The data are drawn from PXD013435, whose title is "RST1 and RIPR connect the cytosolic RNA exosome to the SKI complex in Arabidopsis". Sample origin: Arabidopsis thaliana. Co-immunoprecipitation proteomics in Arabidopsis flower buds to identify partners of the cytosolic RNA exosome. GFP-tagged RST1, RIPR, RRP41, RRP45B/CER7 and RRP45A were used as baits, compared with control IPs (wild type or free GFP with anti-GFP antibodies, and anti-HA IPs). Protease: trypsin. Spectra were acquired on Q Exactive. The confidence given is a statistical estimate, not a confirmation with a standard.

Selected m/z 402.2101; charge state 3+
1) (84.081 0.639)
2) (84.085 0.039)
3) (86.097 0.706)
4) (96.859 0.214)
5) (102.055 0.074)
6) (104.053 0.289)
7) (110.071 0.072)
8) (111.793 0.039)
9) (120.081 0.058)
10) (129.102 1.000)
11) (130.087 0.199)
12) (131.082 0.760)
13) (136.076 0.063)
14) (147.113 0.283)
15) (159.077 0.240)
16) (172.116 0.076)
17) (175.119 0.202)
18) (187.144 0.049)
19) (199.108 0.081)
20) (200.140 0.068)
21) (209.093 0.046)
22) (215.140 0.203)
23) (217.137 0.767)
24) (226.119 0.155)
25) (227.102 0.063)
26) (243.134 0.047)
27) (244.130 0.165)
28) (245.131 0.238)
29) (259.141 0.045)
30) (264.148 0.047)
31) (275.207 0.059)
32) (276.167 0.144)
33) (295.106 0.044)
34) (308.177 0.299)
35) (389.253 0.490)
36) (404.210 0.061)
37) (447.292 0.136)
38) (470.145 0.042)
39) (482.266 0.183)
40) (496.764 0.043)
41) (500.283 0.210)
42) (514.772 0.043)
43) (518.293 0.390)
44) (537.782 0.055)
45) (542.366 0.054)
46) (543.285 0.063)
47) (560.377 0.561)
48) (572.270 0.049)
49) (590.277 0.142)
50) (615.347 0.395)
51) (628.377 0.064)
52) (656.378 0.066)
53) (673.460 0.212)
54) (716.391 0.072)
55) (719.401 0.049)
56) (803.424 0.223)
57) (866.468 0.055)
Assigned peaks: 175.119: y1+; 276.167: y2+; 389.253: y3+; 518.293: y4+; 615.347: y5+; 308.177: y5++; 716.391: y6+; 803.424: y7+; 159.077: b2+; 590.277: b6+; 259.141: y2-NH3+; 500.283: y4-H2O+; 514.772: y9-H2O++; 572.270: b6-H2O+; 131.082: a2+; 84.081: K-NH3 immonium; 86.097: L/I immonium; 102.055: E immonium
Peptide candidates:
- SADKSTPELTR - confident, 99%
Theoretical neutral mass: 1203.6095 Da; Error: -0.9 ppm; Intensity explained: 46%; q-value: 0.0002; Measured neutral mass: 1203.608 Da; Residues the ladder does not order: S1-A2, D3-K4